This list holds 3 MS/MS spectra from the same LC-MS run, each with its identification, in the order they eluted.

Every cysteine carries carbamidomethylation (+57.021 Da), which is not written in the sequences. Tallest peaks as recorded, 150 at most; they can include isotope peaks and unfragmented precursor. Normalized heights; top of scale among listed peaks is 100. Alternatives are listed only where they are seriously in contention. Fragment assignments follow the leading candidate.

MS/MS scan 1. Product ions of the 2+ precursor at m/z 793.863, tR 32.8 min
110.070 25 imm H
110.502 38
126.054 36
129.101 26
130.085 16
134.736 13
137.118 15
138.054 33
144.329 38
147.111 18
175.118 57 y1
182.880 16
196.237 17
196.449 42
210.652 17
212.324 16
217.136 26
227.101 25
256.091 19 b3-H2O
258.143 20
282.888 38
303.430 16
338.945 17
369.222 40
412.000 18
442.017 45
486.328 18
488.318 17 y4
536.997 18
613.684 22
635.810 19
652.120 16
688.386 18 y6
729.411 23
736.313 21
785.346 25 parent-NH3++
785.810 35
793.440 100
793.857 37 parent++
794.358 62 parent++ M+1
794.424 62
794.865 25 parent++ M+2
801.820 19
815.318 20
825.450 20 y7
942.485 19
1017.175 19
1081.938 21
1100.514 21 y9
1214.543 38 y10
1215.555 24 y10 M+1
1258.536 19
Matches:
1) GDTVNDCHAEIISR, probability 90%
Calculated monoisotopic mass: 1585.7155 Da
Cleavages seen: 6 of 13
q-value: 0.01
Protein's organism: Sparus aurata
Observed mass: 1585.711 Da

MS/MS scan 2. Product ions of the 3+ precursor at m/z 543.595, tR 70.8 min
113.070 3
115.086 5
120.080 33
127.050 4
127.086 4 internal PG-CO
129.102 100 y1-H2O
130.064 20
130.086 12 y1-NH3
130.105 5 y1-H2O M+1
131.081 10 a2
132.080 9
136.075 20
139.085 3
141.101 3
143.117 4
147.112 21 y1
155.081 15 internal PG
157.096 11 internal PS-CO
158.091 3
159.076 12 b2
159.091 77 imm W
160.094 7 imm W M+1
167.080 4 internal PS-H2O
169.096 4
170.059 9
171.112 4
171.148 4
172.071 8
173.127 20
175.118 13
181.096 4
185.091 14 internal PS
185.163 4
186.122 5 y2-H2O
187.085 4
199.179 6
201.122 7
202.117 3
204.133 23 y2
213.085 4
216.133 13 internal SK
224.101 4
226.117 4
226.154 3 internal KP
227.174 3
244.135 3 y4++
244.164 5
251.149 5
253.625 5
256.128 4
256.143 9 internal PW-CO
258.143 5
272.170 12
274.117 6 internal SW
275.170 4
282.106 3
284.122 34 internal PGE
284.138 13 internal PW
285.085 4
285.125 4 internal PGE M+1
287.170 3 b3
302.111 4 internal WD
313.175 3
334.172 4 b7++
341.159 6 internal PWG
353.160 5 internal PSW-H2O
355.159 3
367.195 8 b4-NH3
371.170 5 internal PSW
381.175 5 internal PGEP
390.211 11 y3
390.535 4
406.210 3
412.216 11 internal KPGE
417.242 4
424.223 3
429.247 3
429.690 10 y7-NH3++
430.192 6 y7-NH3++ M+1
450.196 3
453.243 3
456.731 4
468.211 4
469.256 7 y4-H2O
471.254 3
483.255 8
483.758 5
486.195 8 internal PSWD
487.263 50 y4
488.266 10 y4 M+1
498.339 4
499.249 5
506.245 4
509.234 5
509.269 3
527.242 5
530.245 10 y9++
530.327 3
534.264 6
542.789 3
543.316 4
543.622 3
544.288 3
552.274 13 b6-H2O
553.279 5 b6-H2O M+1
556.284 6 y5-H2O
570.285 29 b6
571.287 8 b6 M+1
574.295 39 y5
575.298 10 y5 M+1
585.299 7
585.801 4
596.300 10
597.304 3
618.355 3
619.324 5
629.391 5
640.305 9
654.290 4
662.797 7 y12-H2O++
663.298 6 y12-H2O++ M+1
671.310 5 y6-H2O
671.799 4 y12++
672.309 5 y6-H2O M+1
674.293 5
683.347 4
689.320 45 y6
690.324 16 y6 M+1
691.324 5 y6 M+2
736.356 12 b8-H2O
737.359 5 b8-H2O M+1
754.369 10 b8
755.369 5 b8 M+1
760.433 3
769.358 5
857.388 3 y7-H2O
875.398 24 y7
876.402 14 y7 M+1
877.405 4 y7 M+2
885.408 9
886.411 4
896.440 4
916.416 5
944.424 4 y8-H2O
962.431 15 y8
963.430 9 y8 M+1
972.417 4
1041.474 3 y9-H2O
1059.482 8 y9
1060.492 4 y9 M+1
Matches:
1) ASKPGEPSWDSPWGK, probability 99%
Calculated monoisotopic mass: 1627.7631 Da
Cleavages seen: 11 of 14
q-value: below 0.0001
Protein's organism: Sparus aurata
Observed mass: 1627.763 Da

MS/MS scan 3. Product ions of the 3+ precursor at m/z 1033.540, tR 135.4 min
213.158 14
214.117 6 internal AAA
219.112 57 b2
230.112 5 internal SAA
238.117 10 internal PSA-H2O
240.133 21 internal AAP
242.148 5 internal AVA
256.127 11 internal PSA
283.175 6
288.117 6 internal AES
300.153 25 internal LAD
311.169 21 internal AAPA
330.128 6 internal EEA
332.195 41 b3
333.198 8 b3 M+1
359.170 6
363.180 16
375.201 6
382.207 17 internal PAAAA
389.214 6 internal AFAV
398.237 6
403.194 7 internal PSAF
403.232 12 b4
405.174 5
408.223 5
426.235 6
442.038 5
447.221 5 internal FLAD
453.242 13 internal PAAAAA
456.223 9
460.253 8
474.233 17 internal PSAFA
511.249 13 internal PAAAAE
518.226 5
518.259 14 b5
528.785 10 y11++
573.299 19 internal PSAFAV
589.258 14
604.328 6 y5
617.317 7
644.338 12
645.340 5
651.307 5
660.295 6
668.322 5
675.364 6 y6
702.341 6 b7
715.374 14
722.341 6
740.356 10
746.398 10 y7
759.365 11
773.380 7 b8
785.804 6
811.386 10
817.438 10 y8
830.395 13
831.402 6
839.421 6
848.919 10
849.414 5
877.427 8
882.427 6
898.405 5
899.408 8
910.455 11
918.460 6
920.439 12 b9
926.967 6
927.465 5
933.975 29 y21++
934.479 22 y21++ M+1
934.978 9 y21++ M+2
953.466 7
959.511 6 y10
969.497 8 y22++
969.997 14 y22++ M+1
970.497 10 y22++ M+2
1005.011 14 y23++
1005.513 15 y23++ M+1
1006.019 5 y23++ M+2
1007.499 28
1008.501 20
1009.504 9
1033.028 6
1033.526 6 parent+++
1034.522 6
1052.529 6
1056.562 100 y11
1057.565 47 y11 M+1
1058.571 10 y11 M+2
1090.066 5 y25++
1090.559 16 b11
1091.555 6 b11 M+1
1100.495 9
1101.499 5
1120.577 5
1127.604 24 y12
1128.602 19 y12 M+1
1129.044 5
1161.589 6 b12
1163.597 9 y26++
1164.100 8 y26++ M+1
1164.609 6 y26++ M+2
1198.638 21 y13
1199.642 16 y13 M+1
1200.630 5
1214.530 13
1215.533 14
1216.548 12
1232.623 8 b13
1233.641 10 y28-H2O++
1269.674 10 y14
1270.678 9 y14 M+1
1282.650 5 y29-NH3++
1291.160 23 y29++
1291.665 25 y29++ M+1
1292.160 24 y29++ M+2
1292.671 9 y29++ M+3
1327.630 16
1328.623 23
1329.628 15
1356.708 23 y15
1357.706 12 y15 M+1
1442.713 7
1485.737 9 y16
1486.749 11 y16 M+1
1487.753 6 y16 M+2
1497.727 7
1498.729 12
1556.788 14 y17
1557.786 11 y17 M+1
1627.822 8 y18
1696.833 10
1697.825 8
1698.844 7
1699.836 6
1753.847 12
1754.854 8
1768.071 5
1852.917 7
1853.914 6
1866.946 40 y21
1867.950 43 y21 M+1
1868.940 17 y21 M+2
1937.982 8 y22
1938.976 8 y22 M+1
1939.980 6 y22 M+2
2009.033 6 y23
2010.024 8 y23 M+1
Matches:
1) AFLADPSAFAVAAPAAAAESAAAPAAAAAKEEAK, probability 90%
Calculated monoisotopic mass: 3097.5720 Da
Cleavages seen: 23 of 33
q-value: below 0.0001
Protein's organism: Sparus aurata
Observed mass: 3097.598 Da

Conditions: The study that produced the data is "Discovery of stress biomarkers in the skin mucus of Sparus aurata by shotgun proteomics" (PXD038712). Species of origin: Sparus aurata. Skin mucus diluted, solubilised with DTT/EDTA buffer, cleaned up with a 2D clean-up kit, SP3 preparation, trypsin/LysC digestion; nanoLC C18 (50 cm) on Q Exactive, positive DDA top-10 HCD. Sample details: material: skin mucus; treatment: repeated net-handling. The peptides result from digestion with trypsin. Analysis was carried out on Q Exactive.